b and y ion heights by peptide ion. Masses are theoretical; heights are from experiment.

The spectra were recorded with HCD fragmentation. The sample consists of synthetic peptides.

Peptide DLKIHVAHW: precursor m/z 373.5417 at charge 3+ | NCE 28
205.097=0.39 <y1>,229.118=0.07 <b2>,256.634=0.04 <y4++>,304.182=0.09 <b5++>,325.164=0.32 <y5++>,342.156=0.29 <y2>
353.716=0.02 <b6++>,357.213=0.03 <b3>,381.706=0.31 <y6++>,389.235=0.01 <b7++>,413.193=0.32 <y3>,445.753=1.00 <y7++>
457.764=0.16 <b8++>,470.297=0.07 <b4>,502.295=0.23 <y8++>,512.262=0.34 <y4>,607.356=0.17 <b5>,649.320=0.36 <y5>
706.425=0.04 <b6>,762.405=0.14 <y6>,777.462=0.20 <b7>

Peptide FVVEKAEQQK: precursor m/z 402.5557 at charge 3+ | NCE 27
147.113=0.05 <y1>,247.144=0.14 <b2>,275.171=0.02 <y2>,366.206=0.22 <y6++>,403.230=0.07 <y3>,430.727=0.18 <y7++>
480.261=1.00 <y8++>,529.796=0.31 <y9++>,532.273=0.07 <y4>,603.310=0.25 <y5>,731.405=0.24 <y6>,860.447=0.11 <y7>

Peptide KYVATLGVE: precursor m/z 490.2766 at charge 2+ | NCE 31
148.060=1.00 <y1>,247.129=0.15 <y2>,292.166=0.02 <b2>,338.705=0.04 <b6++>,367.216=0.06 <b7++>,391.234=0.08 <b3>
417.234=0.05 <y4>,462.271=0.09 <b4>,518.282=0.02 <y5>,563.319=0.16 <b5>,589.319=0.02 <y6>,676.403=0.10 <b6>
733.424=0.75 <b7>,832.493=0.27 <b8>

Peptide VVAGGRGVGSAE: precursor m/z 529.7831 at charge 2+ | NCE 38
148.060=0.12 <y1>,199.144=0.25 <b2>,219.098=0.06 <y2>,270.181=0.02 <b3>,732.363=0.04 <y8>,753.437=0.01 <b9>
789.385=0.19 <y9>,840.469=0.03 <b10>,860.422=1.00 <y10>,911.506=0.01 <b11>,959.490=0.09 <y11>

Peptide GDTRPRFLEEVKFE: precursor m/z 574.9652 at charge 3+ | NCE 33
148.060=0.30 <y1>,173.056=0.02 <b2>,274.103=0.01 <b3>,295.129=0.45 <y2>,342.183=0.03 <b6++>,423.224=0.06 <y3>
430.204=0.04 <b4>,522.292=0.02 <y4>,536.780=0.06 <b9++>,601.302=0.54 <b10++>,647.346=0.05 <y10++>,650.836=0.30 <b11++>
651.335=0.20 <y5>,683.358=0.02 <b6>,714.883=1.00 <b12++>,788.418=0.04 <b13++>

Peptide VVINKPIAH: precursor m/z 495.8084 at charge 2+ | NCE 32
156.077=0.73 <y1>,199.144=0.70 <b2>,227.114=0.31 <y2>,283.176=0.02 <y5++>,312.228=0.05 <b3>,340.198=0.20 <y3>
396.740=0.41 <y7++>,426.271=0.03 <b4>,437.251=1.00 <y4>,446.274=0.27 <y8++>,554.366=0.02 <b5>,565.346=0.27 <y5>
651.419=0.01 <b6>,679.389=0.48 <y6>,764.503=0.02 <b7>,792.473=0.67 <y7>,835.540=0.03 <b8>,891.541=0.06 <y8>